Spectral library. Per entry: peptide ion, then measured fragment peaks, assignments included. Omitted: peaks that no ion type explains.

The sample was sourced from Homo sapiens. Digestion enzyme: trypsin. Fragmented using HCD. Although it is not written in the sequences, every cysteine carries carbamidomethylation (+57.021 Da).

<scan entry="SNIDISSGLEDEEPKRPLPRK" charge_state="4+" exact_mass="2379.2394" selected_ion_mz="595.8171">
<mz>102.055 129.102 130.086 147.113 174.087 185.056 202.082 214.083 232.093 298.140 315.166 316.150 413.165 430.193 496.330 536.301 555.308 560.852 584.317 613.331 625.373 682.886 738.395 747.406 803.951 832.459 875.975 910.477 919.490 976.035</mz>
<int>13 41 20 41 7 18 100 8 6 8 9 6 17 10 19 6 14 13 9 16 26 38 10 75 17 48 49 7 90 7</int>
<annotation>"immonium E" "y1-H2O" "y1-NH3" "y1" "a2" "b2-NH3" "b2" "int(SSG-H2O)" "int(SSG)" "b3-NH3" "b3" "int(DIS)" "b4-NH3" "b4" "y8²⁺" "y13³⁺" "y14³⁺" "y9²⁺" "y15³⁺" "y16³⁺" "y10²⁺" "y11²⁺" "y12-H2O²⁺" "y12²⁺" "y13²⁺" "y14²⁺" "y15²⁺" "y16-H2O²⁺" "y16²⁺" "y17²⁺"</annotation>
</scan>
Match confidence: 0.99

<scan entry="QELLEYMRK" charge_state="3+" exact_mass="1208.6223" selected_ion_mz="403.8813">
<mz>101.071 102.055 104.053 129.102 130.086 136.076 147.113 199.180 215.139 217.630 227.175 230.113 240.098 241.081 243.133 258.109 286.186 290.647 299.162 303.214 353.181 354.163 354.678 363.683 371.193 397.878 417.229 420.224 434.253 451.210 466.266 476.767 532.280 595.310 596.297 597.317 708.350 709.337 726.359 839.439</mz>
<int>7 35 9 44 18 63 21 43 26 5 14 6 27 17 22 4 6 3 36 15 47 14 46 18 7 21 4 39 49 5 25 12 12 19 3 100 20 8 78 22</int>
<annotation>"a1" "immonium E" "immonium M" "y1-H2O" "y1-NH3" "immonium Y" "y1" "int(LL-CO)" "int(EL-CO)" "y3²⁺" "int(LL)" "a2" "b2-H2O" "b2-NH3" "int(EL)" "b2" "y2-NH3" "y4-NH3²⁺" "y4²⁺" "y2" "b3-H2O" "b3-NH3" "y5-H2O²⁺" "y5²⁺" "b3" "precursor-H2O³⁺" "y3-NH3" "y6²⁺" "y3" "int(YMR)" "b4-H2O" "y7²⁺" "y8-H2O²⁺" "b5-H2O" "b5-NH3" "y4" "y5-H2O" "y5-NH3" "y5" "y6"</annotation>
</scan>
Match confidence: 0.99

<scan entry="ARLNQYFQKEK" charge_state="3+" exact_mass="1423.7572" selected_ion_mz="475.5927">
<mz>101.071 102.055 120.081 129.102 130.086 136.075 147.113 211.119 228.143 257.160 258.145 283.655 292.168 340.192 386.200 404.254 427.277 438.245 455.272 469.917 470.252 514.299 515.282 532.308 555.336 566.303 583.330 639.829 640.328 679.376 718.397 729.363 746.392 842.438 893.462</mz>
<int>17 12 55 49 21 100 28 9 12 4 11 6 11 6 4 14 4 4 34 8 8 9 16 18 17 9 67 4 4 42 8 7 20 13 6</int>
<annotation>"immonium Q" "immonium E" "immonium F" "y1-H2O" "y1-NH3" "immonium Y" "y1" "b2-NH3" "b2" "int(QK)" "y2-H2O" "b5-NH3²⁺" "b5²⁺" "y5²⁺" "int(QKE)" "y3" "a4" "b4-NH3" "b4" "precursor-NH3³⁺" "precursor-NH3³⁺+i" "y4-H2O" "y4-NH3" "y4" "a5" "b5-NH3" "b5" "b10²⁺" "b10²⁺+i" "y5" "a6" "b6-NH3" "b6" "y6" "b7"</annotation>
</scan>
Match confidence: 0.99

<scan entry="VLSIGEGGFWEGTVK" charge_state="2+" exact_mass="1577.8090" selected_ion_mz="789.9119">
<mz>102.055 120.081 129.102 130.086 143.118 147.113 159.076 159.091 171.113 173.128 185.165 187.071 201.123 213.160 240.134 244.093 246.182 258.145 282.181 300.191 316.128 329.218 347.229 371.229 386.240 387.186 395.265 404.250 515.280 533.293 574.771 640.321 674.827 719.371 848.429 866.441 905.450 906.450 923.462 962.474 980.483 1091.510 1109.525 1148.536 1166.547 1261.609 1279.630 1348.651 1366.664</mz>
<int>3 9 11 6 2 10 2 4 3 46 61 5 20 50 3 3 5 7 48 37 2 2 3 2 3 3 7 22 4 14 3 4 2 18 2 7 2 2 14 3 48 4 17 7 100 2 16 4 41</int>
<annotation>"immonium E" "immonium F" "y1-H2O" "y1-NH3" "int(IG-CO)" "y1" "int(GT)" "immonium W" "int(IG)" "int(LS-CO)" "a2" "int(GE)" "int(LS)" "b2" "int(SIG-H2O)" "int(GEG)" "y2" "int(SIG)" "b3-H2O" "b3" "int(WE)" "y3-H2O" "y3" "int(LSIG)" "y4-H2O" "int(SIGE)" "b4-H2O" "y4" "y5-H2O" "y5" "y11-H2O²⁺" "y12²⁺" "y13-H2O²⁺" "y6" "y7-H2O" "y7" "y8-H2O" "y8-H2O+i" "y8" "y9-H2O" "y9" "y10-H2O" "y10" "y11-H2O" "y11" "y12-H2O" "y12" "y13-H2O" "y13"</annotation>
</scan>
Match confidence: 0.99